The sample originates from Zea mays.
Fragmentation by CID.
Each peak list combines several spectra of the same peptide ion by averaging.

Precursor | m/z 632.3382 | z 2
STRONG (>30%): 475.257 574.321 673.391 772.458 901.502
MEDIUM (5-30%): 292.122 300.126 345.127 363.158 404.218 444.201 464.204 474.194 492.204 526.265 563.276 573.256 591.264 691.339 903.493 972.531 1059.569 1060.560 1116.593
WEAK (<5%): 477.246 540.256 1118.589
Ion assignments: 292.122: b3 | 363.158: b4 | 404.218: y4 | 464.204: a5 | 474.194: b5-H2O | 475.257: y5 | 492.204: b5 | 563.276: a6 | 573.256: b6-H2O | 574.321: y6 | 591.264: b6 | 673.391: y7 | 772.458: y8 | 901.502: y9 | 972.531: y10 | 1059.569: y11 | 1060.560: y11 isotope | 1116.593: y12
Suggested sequence: FGSAEVVVAASAR - 99%
Mods: none; Molecular formula: C55H90N16O18; Calculated monoisotopic mass: 1262.6619 Da